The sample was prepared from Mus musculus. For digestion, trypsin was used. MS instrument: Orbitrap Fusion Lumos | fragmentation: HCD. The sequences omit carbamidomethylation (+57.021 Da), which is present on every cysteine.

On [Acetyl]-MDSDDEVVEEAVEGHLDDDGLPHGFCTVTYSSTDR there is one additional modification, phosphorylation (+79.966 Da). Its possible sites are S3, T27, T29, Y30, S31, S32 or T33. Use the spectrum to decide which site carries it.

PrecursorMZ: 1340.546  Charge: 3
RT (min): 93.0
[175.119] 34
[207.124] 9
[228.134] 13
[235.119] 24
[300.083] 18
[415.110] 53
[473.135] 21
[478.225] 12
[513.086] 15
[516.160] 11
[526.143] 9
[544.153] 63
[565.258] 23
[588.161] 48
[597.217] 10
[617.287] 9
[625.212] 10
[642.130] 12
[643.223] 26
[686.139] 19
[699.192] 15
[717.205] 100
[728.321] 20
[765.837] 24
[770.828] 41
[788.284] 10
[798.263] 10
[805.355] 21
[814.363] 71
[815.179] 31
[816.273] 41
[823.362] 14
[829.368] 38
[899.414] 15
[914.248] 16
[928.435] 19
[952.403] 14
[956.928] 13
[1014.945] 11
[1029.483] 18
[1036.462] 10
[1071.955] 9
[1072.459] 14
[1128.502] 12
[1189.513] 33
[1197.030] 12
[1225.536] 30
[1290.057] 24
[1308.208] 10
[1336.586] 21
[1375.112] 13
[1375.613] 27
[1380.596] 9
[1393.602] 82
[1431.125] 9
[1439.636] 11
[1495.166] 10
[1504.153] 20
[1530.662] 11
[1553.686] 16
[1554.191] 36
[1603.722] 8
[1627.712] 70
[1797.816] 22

Compatible with y14²⁺ at 814.363, y12 at 1393.602 and y14 at 1627.712: S3. Not compatible: T27. The assignment to S3 agrees with y14²⁺ at 814.363, y12 at 1393.602 and y14 at 1627.712, while the assignment to T29 does not. Take y14²⁺ at 814.363, y12 at 1393.602 and y14 at 1627.712: this evidence fits S3 and not Y30. The modification resides on S3; written in full, [Acetyl]-MDS[Phospho]DDEVVEEAVEGHLDDDGLPHGFCTVTYSSTDR.

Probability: 0.99
Annotation: [(175.119, "y1"), (207.124, "int. PH-CO"), (235.119, "int. PH"), (473.135, "b4-H3PO4"), (478.225, "y4"), (513.086, "int. DS[Phospho]DD"), (565.258, "y5"), (588.161, "b5-H3PO4"), (686.139, "b5"), (717.205, "b6-H3PO4"), (728.321, "y6"), (765.837, "y13²⁺"), (805.355, "y14-H2O²⁺"), (814.363, "y14²⁺"), (815.179, "b6"), (816.273, "b7-H3PO4"), (829.368, "y7"), (899.414, "y16²⁺"), (914.248, "b7"), (928.435, "y8"), (956.928, "y17²⁺"), (1029.483, "y9"), (1071.955, "y19²⁺"), (1072.459, "y19²⁺ isotope"), (1128.502, "y20²⁺"), (1189.513, "y10"), (1197.030, "y21²⁺"), (1225.536, "y22²⁺"), (1290.057, "y23²⁺"), (1336.586, "y11"), (1375.112, "y25²⁺"), (1375.613, "y25²⁺ isotope"), (1393.602, "y12"), (1431.125, "y26-NH3²⁺"), (1439.636, "y26²⁺"), (1504.153, "y27²⁺"), (1530.662, "y13"), (1553.686, "y28²⁺"), (1554.191, "y28²⁺ isotope"), (1627.712, "y14"), (1797.816, "y16")]